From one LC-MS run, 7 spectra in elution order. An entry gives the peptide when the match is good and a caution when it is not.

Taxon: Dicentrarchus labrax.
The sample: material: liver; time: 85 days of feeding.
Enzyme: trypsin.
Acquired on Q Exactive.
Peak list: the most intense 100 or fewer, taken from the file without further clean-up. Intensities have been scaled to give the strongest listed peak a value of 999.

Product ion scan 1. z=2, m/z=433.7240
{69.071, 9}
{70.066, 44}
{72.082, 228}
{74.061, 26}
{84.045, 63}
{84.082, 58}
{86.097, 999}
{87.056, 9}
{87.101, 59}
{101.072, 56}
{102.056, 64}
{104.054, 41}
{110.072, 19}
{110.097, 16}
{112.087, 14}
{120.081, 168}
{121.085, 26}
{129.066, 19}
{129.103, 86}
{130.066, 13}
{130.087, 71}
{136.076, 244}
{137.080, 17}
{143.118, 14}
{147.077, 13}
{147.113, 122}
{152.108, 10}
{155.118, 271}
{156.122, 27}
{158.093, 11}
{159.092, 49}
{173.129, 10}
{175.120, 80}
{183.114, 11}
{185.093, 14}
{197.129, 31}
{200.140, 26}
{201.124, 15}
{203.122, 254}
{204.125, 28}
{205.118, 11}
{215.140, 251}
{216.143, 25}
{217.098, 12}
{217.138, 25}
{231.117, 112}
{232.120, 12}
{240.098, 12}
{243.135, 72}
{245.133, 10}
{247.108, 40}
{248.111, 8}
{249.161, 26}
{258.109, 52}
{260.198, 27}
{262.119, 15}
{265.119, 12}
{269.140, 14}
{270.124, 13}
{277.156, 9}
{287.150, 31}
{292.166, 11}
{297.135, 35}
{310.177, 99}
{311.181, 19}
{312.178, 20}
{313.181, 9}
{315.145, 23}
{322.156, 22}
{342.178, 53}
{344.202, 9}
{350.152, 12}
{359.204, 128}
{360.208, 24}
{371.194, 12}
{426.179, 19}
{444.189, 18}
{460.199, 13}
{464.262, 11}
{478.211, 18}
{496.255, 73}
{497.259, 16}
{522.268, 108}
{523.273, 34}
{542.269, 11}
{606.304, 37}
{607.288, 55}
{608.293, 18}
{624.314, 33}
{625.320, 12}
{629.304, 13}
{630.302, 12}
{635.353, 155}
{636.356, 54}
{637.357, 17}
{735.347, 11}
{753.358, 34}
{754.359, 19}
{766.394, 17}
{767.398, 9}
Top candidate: IEQYASR (tentative, 45%)
Peak assignments: 86.097 Imm-L/I, 215.140 a2, 136.076 Imm-Y, 175.120 y1, 496.255 y4, 243.135 b2, 102.056 Imm-E, 84.045 Imm-E-18, 87.101 Imm-L/I 13C, 101.072 Imm-Q, 607.288 y5-17, 606.304 y5-18, 753.358 y6, 624.314 y5, 216.143 a2 13C, 754.359 y6 13C, 608.293 y5-17 13C, 137.080 Imm-Y 13C, 497.259 y4 13C, 112.087 Imm-R-17, 625.320 y5 13C, 371.194 b3, 158.093 y1-17, 735.347 y6-18

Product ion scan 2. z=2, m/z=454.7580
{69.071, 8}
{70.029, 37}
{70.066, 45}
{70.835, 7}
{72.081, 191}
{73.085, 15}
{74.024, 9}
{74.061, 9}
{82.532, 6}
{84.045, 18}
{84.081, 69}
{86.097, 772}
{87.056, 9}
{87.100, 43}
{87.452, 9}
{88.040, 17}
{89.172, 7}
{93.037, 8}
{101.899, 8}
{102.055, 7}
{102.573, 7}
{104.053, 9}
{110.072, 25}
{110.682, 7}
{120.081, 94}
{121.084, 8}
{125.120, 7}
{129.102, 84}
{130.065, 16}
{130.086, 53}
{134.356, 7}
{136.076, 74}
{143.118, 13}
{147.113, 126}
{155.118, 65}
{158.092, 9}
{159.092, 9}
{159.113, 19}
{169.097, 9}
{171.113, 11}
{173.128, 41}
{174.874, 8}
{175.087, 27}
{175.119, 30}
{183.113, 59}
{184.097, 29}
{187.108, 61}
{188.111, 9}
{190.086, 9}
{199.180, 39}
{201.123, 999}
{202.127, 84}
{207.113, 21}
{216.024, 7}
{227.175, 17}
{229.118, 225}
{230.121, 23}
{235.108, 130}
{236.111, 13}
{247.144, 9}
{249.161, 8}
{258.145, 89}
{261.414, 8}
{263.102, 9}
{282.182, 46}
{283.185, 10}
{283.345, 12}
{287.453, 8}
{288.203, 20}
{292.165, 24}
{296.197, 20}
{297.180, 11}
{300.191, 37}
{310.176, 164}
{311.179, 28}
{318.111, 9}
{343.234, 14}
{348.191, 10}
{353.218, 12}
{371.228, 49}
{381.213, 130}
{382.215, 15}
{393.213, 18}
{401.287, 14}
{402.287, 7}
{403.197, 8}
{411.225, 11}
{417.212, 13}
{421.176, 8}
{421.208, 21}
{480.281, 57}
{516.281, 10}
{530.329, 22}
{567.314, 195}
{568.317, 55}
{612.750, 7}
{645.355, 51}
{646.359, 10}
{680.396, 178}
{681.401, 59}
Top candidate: DLIKEYK (tentative, 45%)
Peak assignments: 201.123 a2, 86.097 Imm-L/I, 229.118 b2, 567.314 y4, 680.396 y5, 310.176 y2, 147.113 y1, 258.145 internal KE, 129.102 y1-18, 202.127 a2 13C, 136.076 Imm-Y, 84.081 Imm-K-17, 681.401 y5 13C, 568.317 y4 13C, 130.086 y1-17, 371.228 internal IKE, 87.100 Imm-L/I 13C, 199.180 internal LI-28, 311.179 y2 13C, 292.165 y2-18, 230.121 b2 13C, 421.208 y3-18, 84.045 Imm-E-18, 227.175 internal LI, 88.040 a1, 353.218 internal IKE-18, 102.055 Imm-E

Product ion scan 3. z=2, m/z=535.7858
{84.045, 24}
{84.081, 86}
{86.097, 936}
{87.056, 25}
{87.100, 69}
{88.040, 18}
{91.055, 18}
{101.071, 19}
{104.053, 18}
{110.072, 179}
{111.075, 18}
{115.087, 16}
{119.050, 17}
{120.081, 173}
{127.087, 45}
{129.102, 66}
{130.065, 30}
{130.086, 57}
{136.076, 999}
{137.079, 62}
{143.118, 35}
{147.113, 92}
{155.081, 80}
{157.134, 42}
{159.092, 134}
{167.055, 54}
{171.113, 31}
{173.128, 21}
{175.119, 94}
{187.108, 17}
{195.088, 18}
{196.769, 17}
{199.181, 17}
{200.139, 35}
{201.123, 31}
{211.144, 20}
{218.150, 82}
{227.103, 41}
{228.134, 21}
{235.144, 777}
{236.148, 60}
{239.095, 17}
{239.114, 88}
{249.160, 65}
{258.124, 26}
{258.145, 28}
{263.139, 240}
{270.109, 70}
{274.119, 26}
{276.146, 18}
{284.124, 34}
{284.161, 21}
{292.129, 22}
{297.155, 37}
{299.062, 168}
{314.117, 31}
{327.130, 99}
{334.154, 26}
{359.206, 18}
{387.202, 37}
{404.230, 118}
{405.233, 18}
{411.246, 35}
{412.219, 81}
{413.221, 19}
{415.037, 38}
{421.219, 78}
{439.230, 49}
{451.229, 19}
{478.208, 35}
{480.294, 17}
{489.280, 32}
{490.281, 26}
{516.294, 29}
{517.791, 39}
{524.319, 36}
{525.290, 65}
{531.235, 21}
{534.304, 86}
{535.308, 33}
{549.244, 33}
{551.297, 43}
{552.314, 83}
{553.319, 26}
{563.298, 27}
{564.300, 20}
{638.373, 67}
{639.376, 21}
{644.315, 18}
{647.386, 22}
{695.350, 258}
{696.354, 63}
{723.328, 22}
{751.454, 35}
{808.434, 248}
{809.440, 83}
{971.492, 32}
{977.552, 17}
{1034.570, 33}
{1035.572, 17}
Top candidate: VYLGSFWAK (good, 90%)
Modifications: none; Residues whose order the peaks leave open: G4-S5
Peak assignments: 136.076 Imm-Y, 86.097 Imm-L/I, 235.144 a2, 695.350 y6, 808.434 y7, 263.139 b2, 120.081 Imm-F, 159.092 Imm-W, 404.230 y3, 147.113 y1, 84.081 Imm-K-17, 809.440 y7 13C, 218.150 y2, 87.100 Imm-L/I 13C, 129.102 y1-18, 696.354 y6 13C, 137.079 Imm-Y 13C, 236.148 a2 13C, 130.086 y1-17, 551.297 y4, 387.202 y3-17, 200.139 y2-18, 478.208 internal GSFW, 143.118 internal LG-28, 971.492 y8, 201.123 y2-17, 171.113 internal LG, 258.145 internal LGS, 334.154 internal FW, 258.124 internal WA, 274.119 internal GSF-18, 292.129 internal GSF, 405.233 y3 13C

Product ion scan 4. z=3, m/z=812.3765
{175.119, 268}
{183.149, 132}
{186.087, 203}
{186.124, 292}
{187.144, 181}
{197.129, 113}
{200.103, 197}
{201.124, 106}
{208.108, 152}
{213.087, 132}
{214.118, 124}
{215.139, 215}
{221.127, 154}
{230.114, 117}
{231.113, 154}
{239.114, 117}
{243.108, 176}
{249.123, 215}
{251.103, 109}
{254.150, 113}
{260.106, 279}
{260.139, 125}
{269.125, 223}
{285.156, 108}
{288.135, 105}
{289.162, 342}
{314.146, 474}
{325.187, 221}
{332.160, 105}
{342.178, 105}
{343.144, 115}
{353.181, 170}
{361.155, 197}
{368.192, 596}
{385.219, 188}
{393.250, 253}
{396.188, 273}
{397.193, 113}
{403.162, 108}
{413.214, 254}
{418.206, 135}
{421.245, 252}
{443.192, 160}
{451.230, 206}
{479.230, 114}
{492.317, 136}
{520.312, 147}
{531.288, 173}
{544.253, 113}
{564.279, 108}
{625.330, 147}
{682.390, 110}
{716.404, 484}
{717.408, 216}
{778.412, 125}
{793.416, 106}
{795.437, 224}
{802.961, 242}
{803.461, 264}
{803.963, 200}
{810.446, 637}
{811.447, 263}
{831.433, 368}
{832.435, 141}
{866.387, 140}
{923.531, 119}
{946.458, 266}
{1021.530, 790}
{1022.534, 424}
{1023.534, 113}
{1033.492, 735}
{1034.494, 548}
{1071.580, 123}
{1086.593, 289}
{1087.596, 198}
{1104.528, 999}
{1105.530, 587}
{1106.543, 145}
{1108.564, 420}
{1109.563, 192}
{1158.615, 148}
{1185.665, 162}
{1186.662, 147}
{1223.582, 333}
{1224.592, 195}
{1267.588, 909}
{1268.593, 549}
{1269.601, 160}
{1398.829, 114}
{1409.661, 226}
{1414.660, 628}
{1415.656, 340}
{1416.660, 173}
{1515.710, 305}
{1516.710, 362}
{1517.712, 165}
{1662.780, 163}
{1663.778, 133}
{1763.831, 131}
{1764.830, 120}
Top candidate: no peptide assigned

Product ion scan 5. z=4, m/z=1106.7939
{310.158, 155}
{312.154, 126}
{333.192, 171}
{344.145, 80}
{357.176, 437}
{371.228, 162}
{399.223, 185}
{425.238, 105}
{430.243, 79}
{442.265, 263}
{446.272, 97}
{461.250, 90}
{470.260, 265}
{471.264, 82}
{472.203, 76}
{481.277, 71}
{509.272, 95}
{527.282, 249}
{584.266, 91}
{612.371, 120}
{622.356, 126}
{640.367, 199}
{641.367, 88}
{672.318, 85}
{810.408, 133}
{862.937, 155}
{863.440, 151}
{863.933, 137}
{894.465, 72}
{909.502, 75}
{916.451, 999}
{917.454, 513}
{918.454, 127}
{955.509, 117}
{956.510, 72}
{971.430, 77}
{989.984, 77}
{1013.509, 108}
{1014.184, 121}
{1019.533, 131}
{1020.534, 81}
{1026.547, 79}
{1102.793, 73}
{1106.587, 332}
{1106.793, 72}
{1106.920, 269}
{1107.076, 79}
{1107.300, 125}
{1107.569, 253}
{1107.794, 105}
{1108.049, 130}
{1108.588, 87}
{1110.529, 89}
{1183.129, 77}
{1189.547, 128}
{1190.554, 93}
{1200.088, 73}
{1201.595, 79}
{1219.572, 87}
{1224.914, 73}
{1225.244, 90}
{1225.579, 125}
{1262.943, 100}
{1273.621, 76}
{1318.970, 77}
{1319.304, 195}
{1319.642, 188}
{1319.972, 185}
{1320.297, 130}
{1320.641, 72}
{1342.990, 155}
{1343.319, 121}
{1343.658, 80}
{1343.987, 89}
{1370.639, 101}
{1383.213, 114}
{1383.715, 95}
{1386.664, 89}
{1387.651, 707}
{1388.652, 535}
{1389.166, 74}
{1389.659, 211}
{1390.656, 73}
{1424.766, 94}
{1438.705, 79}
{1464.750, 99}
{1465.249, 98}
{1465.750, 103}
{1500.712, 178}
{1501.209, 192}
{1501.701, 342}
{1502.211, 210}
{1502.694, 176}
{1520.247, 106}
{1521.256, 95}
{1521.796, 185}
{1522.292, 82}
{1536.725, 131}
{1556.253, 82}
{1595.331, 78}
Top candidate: GLDLAGLLDDLEKAPEHSIFVLHAC[+57.0215]AHNPTGTDPTQEQWK (good, 90%)
Modifications: carbamidomethylation on C25; Residues whose order the peaks leave open: G1-L4, L8-A14, P15-H17, S18-N28, P29-T30, G31-D33, P34-E37, W39-K40
Peak assignments: 916.451 y7, 1387.651 y12, 1388.652 y12 13C, 917.454 y7 13C, 357.176 internal DLAG, 1501.701 y26^2+ 13C2, 470.260 b5, 442.265 a5, 527.282 b6, 1389.659 y12 13C2, 1502.211 y26^2+ 13C3, 640.367 b7, 1319.304 y35^3+ 13C, 1501.209 y26^2+ 13C, 1319.642 y35^3+ 13C2, 1319.972 y35^3+ 13C3, 399.223 b4, 1500.712 y26^2+, 333.192 y2, 371.228 a4, 1189.547 y10, 918.454 y7 13C2, 622.356 b7-18, 612.371 a7, 509.272 b6-18, 1424.766 b14, 1190.554 y10 13C, 584.266 internal PTQEQ, 461.250 y3, 641.367 b7 13C, 1108.588 b21-18^2+, 471.264 b5 13C, 344.145 internal LDD, 1318.970 y35^3+, 472.203 internal PTGTD, 1390.656 y12 13C3, 894.465 b17^2+, 1106.793 precursor^4+

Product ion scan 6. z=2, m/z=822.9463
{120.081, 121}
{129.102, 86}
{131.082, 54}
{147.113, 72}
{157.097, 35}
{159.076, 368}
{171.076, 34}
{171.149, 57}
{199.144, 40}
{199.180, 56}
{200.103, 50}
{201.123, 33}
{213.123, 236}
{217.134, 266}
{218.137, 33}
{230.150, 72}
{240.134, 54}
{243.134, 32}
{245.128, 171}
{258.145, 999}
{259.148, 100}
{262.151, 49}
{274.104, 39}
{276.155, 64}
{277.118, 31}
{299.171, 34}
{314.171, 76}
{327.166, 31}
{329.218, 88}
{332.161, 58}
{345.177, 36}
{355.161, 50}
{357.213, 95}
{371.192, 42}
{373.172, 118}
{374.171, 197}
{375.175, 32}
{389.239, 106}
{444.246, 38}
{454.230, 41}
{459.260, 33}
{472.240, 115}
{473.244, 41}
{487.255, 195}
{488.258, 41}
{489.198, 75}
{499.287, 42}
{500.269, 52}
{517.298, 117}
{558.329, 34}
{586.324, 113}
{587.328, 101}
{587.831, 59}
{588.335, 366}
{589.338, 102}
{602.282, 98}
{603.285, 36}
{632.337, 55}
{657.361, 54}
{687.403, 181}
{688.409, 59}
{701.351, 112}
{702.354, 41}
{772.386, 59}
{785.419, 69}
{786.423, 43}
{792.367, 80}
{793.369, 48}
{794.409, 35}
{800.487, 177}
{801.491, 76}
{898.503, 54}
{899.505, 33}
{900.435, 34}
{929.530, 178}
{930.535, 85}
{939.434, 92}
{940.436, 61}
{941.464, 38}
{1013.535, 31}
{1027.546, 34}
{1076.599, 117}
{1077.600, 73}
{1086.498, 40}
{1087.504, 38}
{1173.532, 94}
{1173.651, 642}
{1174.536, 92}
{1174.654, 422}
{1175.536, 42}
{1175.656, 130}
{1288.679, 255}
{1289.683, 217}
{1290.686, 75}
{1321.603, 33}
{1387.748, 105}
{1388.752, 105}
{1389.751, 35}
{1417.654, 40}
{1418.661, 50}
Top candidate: unidentified

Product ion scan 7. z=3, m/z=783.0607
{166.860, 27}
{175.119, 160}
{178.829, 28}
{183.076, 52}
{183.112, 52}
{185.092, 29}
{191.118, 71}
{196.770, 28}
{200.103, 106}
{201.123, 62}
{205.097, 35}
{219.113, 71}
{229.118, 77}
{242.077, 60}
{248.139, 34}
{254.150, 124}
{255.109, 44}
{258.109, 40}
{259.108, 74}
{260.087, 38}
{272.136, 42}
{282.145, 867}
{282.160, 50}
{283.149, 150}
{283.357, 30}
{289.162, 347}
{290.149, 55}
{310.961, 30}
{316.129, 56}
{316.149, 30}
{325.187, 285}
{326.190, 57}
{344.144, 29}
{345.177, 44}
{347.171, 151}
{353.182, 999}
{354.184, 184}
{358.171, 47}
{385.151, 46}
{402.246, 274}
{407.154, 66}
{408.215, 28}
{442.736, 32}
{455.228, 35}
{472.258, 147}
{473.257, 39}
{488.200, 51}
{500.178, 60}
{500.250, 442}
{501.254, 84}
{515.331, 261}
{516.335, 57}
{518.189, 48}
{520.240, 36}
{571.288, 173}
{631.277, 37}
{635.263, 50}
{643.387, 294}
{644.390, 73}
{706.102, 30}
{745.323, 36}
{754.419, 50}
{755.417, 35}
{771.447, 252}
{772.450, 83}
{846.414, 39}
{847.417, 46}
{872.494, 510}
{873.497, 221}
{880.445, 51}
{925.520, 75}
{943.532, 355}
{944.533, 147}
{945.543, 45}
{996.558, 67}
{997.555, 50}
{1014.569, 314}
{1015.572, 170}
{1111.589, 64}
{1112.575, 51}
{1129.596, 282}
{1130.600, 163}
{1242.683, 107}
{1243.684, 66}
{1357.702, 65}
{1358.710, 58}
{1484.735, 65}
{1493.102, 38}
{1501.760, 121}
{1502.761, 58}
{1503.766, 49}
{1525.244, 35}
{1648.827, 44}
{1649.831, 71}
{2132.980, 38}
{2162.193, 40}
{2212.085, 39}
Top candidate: no confident match